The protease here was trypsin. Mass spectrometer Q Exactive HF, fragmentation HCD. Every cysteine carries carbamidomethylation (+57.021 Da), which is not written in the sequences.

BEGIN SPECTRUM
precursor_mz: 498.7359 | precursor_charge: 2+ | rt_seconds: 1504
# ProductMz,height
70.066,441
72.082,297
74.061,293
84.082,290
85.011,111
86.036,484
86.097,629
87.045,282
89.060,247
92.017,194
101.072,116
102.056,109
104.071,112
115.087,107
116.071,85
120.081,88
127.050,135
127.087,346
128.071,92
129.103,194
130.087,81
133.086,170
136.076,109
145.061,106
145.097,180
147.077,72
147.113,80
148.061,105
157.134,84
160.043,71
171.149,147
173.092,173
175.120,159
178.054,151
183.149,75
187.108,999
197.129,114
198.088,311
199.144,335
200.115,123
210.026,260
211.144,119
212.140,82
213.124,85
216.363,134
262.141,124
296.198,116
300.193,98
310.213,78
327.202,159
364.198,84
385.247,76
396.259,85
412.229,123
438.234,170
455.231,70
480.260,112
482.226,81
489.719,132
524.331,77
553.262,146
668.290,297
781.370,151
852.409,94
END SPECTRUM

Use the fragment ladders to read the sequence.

Neutral mass 995.457 Da (precursor m/z 498.7359, 2+).

Series: y; read from: C-terminus; start: water plus a proton (19.018):
y1 147.113: +128.095 = K
y2 262.141: +115.028 = D
y4 482.226: +220.085 = possibly G + Y
y5 553.262: +71.036 = A
y6 668.290: +115.028 = D
y7 781.370: +113.080 = L/I
y8 852.409: +71.039 = A
Remainder from the last y ion to MH+: 144.06 = possibly G + S

Combined: {144.06}ALDA{220.085}DK. These steps give only the mass of each gap. Mass does not tell L from I, so L stands for either.

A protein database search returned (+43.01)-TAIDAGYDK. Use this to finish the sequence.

Gap 144.06 -> (+43.01)-T (144.053)
Gap 220.085 -> GY (220.085)
Its calculated mass is 995.456 Da, and the precursor gives 995.457.

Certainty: fairly high
Annotated peaks: 74.061 [imm T], 84.082 [imm K-NH3], 86.097 [imm L/I], 129.103 [y1-H2O], 130.087 [y1-NH3], 136.076 [imm Y], 145.061 [b1], 147.113 [y1], 198.088 [b2-H2O], 262.141 [y2], 482.226 [y4], 553.262 [y5], 668.290 [y6], 781.370 [y7], 852.409 [y8]